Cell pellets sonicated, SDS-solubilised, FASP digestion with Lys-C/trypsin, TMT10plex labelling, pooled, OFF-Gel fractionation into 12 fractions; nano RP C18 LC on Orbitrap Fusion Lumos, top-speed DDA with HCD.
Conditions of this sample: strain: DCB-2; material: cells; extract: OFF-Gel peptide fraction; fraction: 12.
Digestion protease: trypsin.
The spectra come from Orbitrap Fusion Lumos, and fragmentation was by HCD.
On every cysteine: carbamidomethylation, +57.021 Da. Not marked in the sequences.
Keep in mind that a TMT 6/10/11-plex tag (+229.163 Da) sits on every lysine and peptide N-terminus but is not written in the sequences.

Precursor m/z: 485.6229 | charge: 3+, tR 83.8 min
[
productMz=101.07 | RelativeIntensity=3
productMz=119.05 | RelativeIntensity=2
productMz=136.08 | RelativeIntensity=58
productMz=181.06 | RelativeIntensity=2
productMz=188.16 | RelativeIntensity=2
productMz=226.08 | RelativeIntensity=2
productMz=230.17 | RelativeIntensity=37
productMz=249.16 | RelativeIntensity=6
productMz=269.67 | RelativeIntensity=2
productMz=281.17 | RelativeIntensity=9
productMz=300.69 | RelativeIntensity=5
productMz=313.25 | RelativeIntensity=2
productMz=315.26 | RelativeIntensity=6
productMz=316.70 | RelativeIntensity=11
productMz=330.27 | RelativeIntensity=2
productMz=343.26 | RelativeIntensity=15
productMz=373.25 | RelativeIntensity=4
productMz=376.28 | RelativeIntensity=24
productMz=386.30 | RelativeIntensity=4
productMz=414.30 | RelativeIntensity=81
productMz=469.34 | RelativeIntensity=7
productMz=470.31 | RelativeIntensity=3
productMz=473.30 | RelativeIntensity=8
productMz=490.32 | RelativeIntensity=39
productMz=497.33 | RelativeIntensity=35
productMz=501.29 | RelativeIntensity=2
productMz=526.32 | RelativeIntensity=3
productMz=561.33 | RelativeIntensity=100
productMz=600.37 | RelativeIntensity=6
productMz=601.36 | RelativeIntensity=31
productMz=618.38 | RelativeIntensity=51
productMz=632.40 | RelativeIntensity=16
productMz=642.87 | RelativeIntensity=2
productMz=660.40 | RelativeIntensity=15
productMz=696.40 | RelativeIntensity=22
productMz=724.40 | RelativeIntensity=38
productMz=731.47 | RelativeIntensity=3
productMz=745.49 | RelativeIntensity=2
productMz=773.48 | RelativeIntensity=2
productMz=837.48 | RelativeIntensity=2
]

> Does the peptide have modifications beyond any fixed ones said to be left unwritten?
Yes: oxidation on M3.

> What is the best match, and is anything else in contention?
LAM[Oxidation]YIQNK
Probability: 0.99

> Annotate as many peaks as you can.
101.07	Q immonium
136.08	Y immonium
230.17	whole tag
315.26	a(1)
343.26	b(1)
376.28	y(1)
386.30	a(2)
414.30	b(2)
473.30	y(2)-NH3
490.32	y(2)
497.33	b(3)-CH4SO
561.33	b(3)
600.37	y(3)-H2O
601.36	y(3)-NH3
618.38	y(3)
660.40	b(4)-CH4SO
696.40	a(4)
724.40	b(4)
731.47	y(4)
773.48	b(5)-CH4SO
837.48	b(5)